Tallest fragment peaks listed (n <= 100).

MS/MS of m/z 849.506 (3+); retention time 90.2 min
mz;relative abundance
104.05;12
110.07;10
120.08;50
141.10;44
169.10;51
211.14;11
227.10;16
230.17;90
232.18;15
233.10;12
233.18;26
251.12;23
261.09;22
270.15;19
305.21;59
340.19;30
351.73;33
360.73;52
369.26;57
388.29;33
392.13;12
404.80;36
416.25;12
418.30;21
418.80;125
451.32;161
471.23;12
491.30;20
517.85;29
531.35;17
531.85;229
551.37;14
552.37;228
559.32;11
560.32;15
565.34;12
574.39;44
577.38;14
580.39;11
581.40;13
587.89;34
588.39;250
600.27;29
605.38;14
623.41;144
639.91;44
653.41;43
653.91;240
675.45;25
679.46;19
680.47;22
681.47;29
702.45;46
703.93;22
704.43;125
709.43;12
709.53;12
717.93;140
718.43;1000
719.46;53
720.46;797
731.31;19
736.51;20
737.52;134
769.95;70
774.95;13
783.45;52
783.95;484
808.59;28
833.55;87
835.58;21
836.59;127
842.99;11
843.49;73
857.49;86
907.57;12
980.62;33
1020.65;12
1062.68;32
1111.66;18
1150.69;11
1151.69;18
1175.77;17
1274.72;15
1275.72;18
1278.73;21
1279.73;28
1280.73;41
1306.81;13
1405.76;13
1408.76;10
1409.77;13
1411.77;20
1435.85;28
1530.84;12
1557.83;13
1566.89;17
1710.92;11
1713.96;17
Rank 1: (+304.21)-K(+304.21)VPELMEMFLPATK(+304.21) (confident)
Modifications: a TMTpro tag on the N-terminus, a TMTpro tag on K1 and a TMTpro tag on K14
Formula: C99[13C]21H199N19[15N]6O29S2
Intensity explained: 76%
Bond coverage: 12 of 13
Protein's organism: Mus musculus
Order taken from the database: P3-E4
Ion assignments:
* 718.43 = b7++
* 720.46 = y4
* 783.95 = b8++
* 588.39 = b5++
* 653.91 = b6++
* 531.85 = b4++
* 552.37 = y2
* 451.32 = y1
* 623.41 = y3
* 737.52 = b1
* 836.59 = b2
* 418.80 = b2++
* 833.55 = y5
* 857.49 = b9++
* 305.21 = cleaved tag
* 369.26 = b1++
* 360.73 = y4++
* 169.10 = internal PA
* 120.08 = F immonium
* 702.45 = y4-H2O
* 141.10 = internal PA-CO
* 980.62 = y6
* 351.73 = y4-H2O++
* 1062.68 = b4
* 340.19 = internal PEL
* 600.27 = internal PELME
* 1435.85 = b7
* 808.59 = a2
* 261.09 = internal ME
* 731.31 = internal PELMEM
* 270.15 = internal PAT
* 1111.66 = y7
* 1713.96 = b9
* 1566.89 = b8
* 1175.77 = b5
* 227.10 = internal PE
* 774.95 = b8-H2O++
* 1306.81 = b6
* 392.13 = internal MEM
* 709.43 = b7-H2O++
* 709.53 = a1
* 233.10 = internal ME-CO
* 104.05 = M immonium
* 471.23 = internal PELM
* 211.14 = internal LP
* 1710.92 = y12

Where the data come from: The sample was obtained from Mus musculus. The sample: run type: fraction series; material: liver; fraction: 22. The proteins were cleaved with trypsin. Fragment spectra were generated by HCD and measured on Orbitrap Exploris 480.